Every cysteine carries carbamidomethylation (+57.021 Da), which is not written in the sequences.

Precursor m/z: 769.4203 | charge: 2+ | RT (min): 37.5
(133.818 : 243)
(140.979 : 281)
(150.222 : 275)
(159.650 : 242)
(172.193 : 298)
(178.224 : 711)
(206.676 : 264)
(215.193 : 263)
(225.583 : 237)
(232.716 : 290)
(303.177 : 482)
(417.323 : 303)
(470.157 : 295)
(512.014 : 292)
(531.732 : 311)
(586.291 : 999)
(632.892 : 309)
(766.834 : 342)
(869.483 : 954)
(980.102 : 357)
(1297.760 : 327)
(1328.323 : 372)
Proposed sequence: VLDAAQAVAIPADQR (confidence 0.60)
Observed mass: 1536.826 Da
Fragment ions:
- y2, 303.177
- y5, 586.291
- y8, 869.483

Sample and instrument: Proteolytic enzyme: trypsin. Note that the data were acquired on Orbitrap Fusion Lumos with HCD fragmentation.